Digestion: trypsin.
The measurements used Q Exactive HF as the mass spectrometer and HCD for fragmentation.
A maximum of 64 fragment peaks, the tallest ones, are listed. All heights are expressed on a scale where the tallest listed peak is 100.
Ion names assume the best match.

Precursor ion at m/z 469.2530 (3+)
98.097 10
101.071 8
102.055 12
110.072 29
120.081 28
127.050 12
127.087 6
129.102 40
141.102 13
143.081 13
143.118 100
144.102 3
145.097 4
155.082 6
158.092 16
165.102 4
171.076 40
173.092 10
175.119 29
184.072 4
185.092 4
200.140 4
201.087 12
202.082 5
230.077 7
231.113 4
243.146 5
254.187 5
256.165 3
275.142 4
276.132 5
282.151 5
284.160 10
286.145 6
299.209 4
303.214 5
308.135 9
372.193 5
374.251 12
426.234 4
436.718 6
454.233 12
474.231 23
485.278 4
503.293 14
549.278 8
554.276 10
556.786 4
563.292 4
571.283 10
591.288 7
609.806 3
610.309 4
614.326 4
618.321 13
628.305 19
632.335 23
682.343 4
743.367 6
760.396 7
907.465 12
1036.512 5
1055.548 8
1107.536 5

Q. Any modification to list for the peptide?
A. Yes. Present: carbamidomethylation on the N-terminus.

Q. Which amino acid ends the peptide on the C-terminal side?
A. R, that is, arginine.

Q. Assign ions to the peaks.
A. a1 = 143.118; y1 = 175.119; imm. F = 120.081; y5 = 632.335; y1-NH3 = 158.092; y4 = 503.293; b2-H2O++ = 141.102; y10++ = 618.321; y7++ = 454.233; y3 = 374.251; internal AE = 201.087; imm. E = 102.055; y7 = 907.465; y9++ = 554.276; internal AE-CO = 173.092; imm. Q = 101.071; y6 = 760.396; y6-NH3 = 743.367; y8 = 1036.512; y2 = 303.214; y4-H2O++ = 243.146; y9 = 1107.536; b2 = 299.209; y10-NH3++ 13C = 610.309; y4-H2O = 485.278; internal KA = 200.140; y5-H2O = 614.326; y10-NH3++ = 609.806

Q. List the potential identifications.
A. [Carbamidomethyl]-LKAEFQEEAKR
Est. probability: 0.85

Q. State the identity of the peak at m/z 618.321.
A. For m/z 618.321, the assignment is y10++: the last 10 residues (KAEFQEEAKR), charge 2+.

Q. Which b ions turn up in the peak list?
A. b2.